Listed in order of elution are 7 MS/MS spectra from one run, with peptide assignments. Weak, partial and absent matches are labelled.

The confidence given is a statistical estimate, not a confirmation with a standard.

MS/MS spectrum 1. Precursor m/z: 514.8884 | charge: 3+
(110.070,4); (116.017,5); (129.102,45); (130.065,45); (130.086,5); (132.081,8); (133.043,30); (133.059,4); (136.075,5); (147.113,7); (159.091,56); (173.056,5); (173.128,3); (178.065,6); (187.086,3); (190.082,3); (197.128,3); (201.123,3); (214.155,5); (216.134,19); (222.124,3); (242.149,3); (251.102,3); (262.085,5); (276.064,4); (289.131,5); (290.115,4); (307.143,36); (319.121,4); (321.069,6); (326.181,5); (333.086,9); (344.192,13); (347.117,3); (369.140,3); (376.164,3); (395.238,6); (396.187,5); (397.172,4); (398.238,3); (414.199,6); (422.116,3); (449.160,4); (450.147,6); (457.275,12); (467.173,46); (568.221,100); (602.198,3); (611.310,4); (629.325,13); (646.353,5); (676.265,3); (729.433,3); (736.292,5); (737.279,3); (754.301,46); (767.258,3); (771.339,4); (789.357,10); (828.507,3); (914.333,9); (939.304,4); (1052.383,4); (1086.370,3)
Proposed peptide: SKQLGDC[Carbamidomethyl]WTC[Carbamidomethyl]C[Carbamidomethyl]K
ID confidence: firm
Modified residues: carbamidomethylation on C7, carbamidomethylation on C10 and carbamidomethylation on C11 | Share of listed intensity explained: 79% | Cleavages seen: 9 of 11 | Precursor neutral mass: 1541.643 Da
Labelled peaks: 147.11 (y1), 307.14 (y2), 467.17 (y3), 568.22 (y4), 754.30 (y5), 914.33 (y6), 1086.37 (y8), 216.13 (b2), 344.19 (b3), 457.28 (b4), 629.33 (b6), 789.36 (b7), 129.10 (y1-H2O), 130.09 (y1-NH3), 289.13 (y2-H2O), 290.12 (y2-NH3), 450.15 (y3-NH3), 736.29 (y5-H2O), 737.28 (y5-NH3), 369.14 (y5-NH3^2), 449.16 (y6-NH3^2), 326.18 (b3-H2O), 611.31 (b6-H2O), 771.34 (b7-H2O), 173.06 (int(GD)), 214.16 (int(QL-CO)), 242.15 (int(QL)), 262.09 (int(TC[Carbamidomethyl])), 276.06 (int(DC[Carbamidomethyl])), 319.12 (int(C[Carbamidomethyl]W-CO)), 321.07 (int(C[Carbamidomethyl]C[Carbamidomethyl])), 333.09 (int(GDC[Carbamidomethyl])), 347.12 (int(C[Carbamidomethyl]W)), 414.20 (int(QLGD)), 422.12 (int(TC[Carbamidomethyl]C[Carbamidomethyl])), 133.04 (C(cam) immonium), 159.09 (W immonium)

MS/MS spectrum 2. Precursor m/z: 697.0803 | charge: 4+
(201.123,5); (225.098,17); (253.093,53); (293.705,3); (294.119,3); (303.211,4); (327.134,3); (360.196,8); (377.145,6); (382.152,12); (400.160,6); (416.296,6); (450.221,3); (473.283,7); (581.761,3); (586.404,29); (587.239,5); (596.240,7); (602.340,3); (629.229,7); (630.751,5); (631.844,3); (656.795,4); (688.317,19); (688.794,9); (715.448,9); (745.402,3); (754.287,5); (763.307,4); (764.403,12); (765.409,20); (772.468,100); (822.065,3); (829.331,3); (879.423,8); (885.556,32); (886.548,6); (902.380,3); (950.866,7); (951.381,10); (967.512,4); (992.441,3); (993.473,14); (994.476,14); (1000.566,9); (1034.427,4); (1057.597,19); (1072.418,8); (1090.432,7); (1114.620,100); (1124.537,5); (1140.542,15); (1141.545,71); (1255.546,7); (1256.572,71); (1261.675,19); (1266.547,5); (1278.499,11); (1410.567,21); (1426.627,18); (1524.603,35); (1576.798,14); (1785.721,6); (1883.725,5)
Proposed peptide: SHS[Phospho]RPTTSSSTSNNFGGDIGEGLIKR
ID confidence: fair
Precursor neutral mass: 2784.292 Da
Labelled peaks: 303.21 (y2), 416.30 (y3), 586.40 (y5), 293.71 (y5^2), 715.45 (y6), 772.47 (y7), 885.56 (y8), 1000.57 (y9), 1057.60 (y10), 1114.62 (y11), 1261.68 (y12), 745.40 (y14^2), 1576.80 (y15), 225.10 (b2), 1410.57 (b13), 1524.60 (b14), 1785.72 (b17), 950.87 (b18^2), 294.12 (b3-H3PO4), 450.22 (b4-H3PO4), 829.33 (b7-H2O), 1090.43 (b10-H2O), 596.24 (b11-H2O^2), 1278.50 (b12-H2O), 656.80 (b13-H3PO4^2), 1426.63 (b14-H3PO4), 754.29 (b14-NH3^2), 1883.73 (b18-NH3), 377.15 (int(FGGD))

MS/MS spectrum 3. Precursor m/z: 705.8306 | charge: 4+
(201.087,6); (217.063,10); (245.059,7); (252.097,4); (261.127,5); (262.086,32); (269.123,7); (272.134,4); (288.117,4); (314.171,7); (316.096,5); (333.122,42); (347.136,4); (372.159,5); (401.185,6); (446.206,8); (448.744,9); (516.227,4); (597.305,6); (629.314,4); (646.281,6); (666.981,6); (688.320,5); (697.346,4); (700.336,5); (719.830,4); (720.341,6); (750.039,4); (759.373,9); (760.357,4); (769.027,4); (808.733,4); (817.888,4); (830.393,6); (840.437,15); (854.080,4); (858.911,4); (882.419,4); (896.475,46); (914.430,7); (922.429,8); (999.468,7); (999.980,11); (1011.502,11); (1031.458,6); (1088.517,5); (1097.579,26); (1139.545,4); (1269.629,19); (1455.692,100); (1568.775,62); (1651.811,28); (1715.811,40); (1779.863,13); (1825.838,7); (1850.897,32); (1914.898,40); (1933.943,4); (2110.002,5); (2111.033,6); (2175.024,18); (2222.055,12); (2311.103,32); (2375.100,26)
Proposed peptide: M[Oxidation]NALAELM[Dioxidation]AQMIGEGDKESRPNNPR
ID confidence: fair
Alternative assignments: M[Oxidation]NALAELMAQM[Dioxidation]IGEGDKESRPNNPR - speculative
These differ only in where the modification sits.
Precursor neutral mass: 2819.293 Da
Labelled peaks for the first candidate: 597.31 (y5), 840.44 (y7), 1097.58 (y9), 1269.63 (y11), 1455.69 (y13), 1568.78 (y14), 914.43 (y16^2), 2175.02 (y19), 2375.10 (y21), 262.09 (b2), 333.12 (b3), 446.21 (b4), 646.28 (b6), 759.37 (b7), 719.83 (y13-NH3^2), 245.06 (b2-NH3), 269.12 (b3-CH4SO), 316.10 (b3-NH3), 201.09 (int(AE)), 314.17 (int(LAE))

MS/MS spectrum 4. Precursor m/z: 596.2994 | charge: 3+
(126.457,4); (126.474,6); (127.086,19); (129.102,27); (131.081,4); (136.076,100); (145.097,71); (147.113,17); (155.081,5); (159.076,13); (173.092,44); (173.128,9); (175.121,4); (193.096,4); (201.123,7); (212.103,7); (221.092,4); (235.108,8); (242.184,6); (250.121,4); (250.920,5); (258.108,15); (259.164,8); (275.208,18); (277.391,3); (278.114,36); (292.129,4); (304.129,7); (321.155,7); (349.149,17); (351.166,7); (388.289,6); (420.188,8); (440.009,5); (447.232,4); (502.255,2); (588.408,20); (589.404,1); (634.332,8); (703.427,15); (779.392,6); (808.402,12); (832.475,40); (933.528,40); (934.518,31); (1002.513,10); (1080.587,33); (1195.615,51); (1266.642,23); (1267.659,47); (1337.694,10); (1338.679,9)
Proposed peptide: ATGGYAADFTEDSLLKK
ID confidence: firm
Modified residues: none | Share of listed intensity explained: 76% | Cleavages seen: 13 of 16 | Precursor neutral mass: 1785.876 Da
Labelled peaks: 147.11 (y1), 275.21 (y2), 388.29 (y3), 588.41 (y5), 703.43 (y6), 832.48 (y7), 933.53 (y8), 1080.59 (y9), 1195.62 (y10), 1266.64 (y11), 1337.69 (y12), 779.39 (y14^2), 173.09 (b2), 129.10 (y1-H2O), 155.08 (b2-H2O), 212.10 (b3-H2O), 145.10 (a2), 131.08 (int(TG-CO)), 159.08 (int(TG)), 173.13 (int(SL-CO)), 193.10 (int(GY-CO)), 201.12 (int(SL)), 221.09 (int(GY)), 235.11 (int(YA)), 242.18 (int(LK)), 258.11 (int(AAD)), 278.11 (int(GGY)), 292.13 (int(GYA)), 349.15 (int(GGYA)), 136.08 (Y immonium)

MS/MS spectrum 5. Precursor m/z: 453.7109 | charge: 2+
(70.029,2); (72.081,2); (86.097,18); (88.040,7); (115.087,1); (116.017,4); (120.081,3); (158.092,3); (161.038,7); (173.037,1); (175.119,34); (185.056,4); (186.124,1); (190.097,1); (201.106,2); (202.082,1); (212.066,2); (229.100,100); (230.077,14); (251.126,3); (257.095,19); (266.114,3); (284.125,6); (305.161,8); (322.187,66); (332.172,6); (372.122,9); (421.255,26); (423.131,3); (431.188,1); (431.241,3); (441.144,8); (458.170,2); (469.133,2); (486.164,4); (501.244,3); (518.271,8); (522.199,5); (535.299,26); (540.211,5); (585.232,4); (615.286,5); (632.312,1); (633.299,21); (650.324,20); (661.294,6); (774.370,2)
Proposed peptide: C[Pyro-carbamidomethyl]LDNVFR
ID confidence: fair
Precursor neutral mass: 905.407 Da
Labelled peaks: 175.12 (y1), 322.19 (y2), 421.26 (y3), 535.30 (y4), 650.32 (y5), 257.10 (b2), 372.12 (b3), 486.16 (b4), 585.23 (b5), 158.09 (y1-NH3), 305.16 (y2-NH3), 518.27 (y4-NH3), 632.31 (y5-H2O), 633.30 (y5-NH3), 469.13 (b4-NH3), 116.02 (a1), 229.10 (a2), 458.17 (a4), 202.08 (int(DN-CO)), 230.08 (int(DN)), 72.08 (V immonium), 86.10 (L/I immonium), 88.04 (D immonium), 120.08 (F immonium)

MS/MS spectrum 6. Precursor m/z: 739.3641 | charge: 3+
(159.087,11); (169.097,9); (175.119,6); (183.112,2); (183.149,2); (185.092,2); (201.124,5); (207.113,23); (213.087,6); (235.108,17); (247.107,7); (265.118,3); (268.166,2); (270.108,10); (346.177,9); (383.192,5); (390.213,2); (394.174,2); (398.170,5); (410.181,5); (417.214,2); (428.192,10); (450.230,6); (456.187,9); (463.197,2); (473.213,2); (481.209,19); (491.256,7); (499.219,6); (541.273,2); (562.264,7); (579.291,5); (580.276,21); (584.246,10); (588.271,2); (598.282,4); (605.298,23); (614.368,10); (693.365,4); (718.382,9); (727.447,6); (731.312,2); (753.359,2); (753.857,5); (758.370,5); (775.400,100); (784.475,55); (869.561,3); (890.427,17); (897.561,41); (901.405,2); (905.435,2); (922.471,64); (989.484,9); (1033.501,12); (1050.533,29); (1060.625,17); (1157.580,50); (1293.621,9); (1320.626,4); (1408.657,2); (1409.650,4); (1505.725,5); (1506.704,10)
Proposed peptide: SFYTVIPDGWQFGLNTNTR
ID confidence: firm
Modified residues: none | Share of listed intensity explained: 59% | Cleavages seen: 15 of 18 | Precursor neutral mass: 2215.070 Da
Labelled peaks: 175.12 (y1), 390.21 (y3), 491.26 (y4), 605.30 (y5), 718.38 (y6), 775.40 (y7), 922.47 (y8), 1050.53 (y9), 1293.62 (y11), 1408.66 (y12), 1505.73 (y13), 753.36 (y13^2), 235.11 (b2), 398.17 (b3), 499.22 (b4), 598.28 (b5), 588.27 (y5-NH3), 758.37 (y7-NH3), 1033.50 (y9-NH3), 481.21 (b4-H2O), 580.28 (b5-H2O), 693.37 (b6-H2O), 905.44 (b8-H2O), 207.11 (a2), 183.11 (int(TV-H2O)), 185.09 (int(PD-CO)), 201.12 (int(TV)), 213.09 (int(PD)), 247.11 (int(YT-H2O)), 265.12 (int(YT)), 270.11 (int(PDG)), 383.19 (int(IPDG)), 456.19 (int(PDGW)), 584.25 (int(PDGWQ)), 731.31 (int(PDGWQF))

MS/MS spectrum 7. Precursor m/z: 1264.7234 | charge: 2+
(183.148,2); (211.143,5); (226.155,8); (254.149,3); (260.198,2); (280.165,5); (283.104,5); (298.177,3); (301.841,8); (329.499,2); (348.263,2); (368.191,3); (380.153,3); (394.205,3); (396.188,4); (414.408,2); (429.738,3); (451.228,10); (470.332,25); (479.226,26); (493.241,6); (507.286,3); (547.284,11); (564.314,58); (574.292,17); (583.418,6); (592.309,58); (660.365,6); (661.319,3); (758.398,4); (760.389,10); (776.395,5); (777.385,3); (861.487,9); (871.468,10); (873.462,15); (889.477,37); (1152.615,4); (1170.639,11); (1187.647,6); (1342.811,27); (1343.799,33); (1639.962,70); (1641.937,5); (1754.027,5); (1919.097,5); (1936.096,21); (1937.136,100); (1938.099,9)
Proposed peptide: GPVD[Dehydrated]GAIPSIPSIPISYAEVLPILK
ID confidence: speculative
Precursor neutral mass: 2527.432 Da
Labelled peaks: 260.20 (y2), 470.33 (y4), 583.42 (y5), 1342.81 (y12), 1639.96 (y15), 1937.14 (y18), 254.15 (b3), 479.23 (b6), 592.31 (b7), 776.40 (b9), 889.48 (b10), 574.29 (b7-H2O), 871.47 (b10-H2O), 226.16 (a3), 451.23 (a6), 564.31 (a7), 861.49 (a10), 183.15 (int(IP-CO)), 211.14 (int(IP)), 280.17 (int(IPS-H2O)), 298.18 (int(IPS)), 661.32 (int(PISYAE))

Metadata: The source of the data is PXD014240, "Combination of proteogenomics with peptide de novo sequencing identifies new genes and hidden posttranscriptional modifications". The origin of the sample is Sordaria macrospora. Conditions of this sample: strain: R19027 (wild type); genotype: wild type; genome: PRJNA391581; material: mycelium; time: 7 days; medium: BMM liquid medium; method: trypsin digestion, pH 8. Cleaved with trypsin.